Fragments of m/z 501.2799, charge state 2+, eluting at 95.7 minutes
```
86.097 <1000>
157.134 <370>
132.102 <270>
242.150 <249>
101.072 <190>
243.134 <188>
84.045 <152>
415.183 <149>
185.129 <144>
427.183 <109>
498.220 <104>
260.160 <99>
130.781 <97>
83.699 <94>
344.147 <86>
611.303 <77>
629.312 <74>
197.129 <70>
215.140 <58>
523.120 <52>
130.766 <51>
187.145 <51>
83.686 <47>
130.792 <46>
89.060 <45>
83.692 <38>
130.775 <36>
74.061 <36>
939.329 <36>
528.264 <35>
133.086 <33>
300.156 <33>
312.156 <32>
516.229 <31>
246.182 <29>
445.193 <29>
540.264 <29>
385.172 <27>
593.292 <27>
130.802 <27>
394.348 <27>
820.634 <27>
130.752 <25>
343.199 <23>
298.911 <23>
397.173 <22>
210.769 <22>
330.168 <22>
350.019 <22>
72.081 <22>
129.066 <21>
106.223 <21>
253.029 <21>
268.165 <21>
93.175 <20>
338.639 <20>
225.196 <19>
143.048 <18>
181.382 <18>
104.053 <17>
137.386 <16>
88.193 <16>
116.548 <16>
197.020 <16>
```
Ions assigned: immonium L/I 86.097; a2 157.134; y1 132.102; y2-18 242.150; immonium Q 101.072; y2-17 243.134; immonium Q-17 84.045; b4 415.183; b2 185.129; y2 260.160; internal LDD 344.147; b6-18 611.303; b6 629.312; internal IT-18 197.129; internal IT 215.140; internal IT-28 187.145; immonium T 74.061; b5 528.264; b3 300.156; internal DIT-18 312.156; internal DDIT 445.193; internal TIQ 343.199; b4-18 397.173; internal DIT 330.168
Possible sequences:
1. ALDDITIQL (prob. 0.99)
Formula: C44H76N10O16 | Precursor mass error: +1.2 ppm | Cleavages seen: 7 of 8 | From protein: MAM domain-containing protein 2 (MAMDC2, Q7Z304) | Location: 485-493 | Order not fixed by the main ion series: A1-L2

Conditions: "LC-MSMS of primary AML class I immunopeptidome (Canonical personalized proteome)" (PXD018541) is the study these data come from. The sample analysed here came from Homo sapiens. Recorded for this sample: material: leukemic blasts; clinical group: acute myeloid leukemia; extract: MHC class I peptides. The peptides under study were measured in the absence of a protease digestion step. The instrument in this experiment was Q Exactive HF.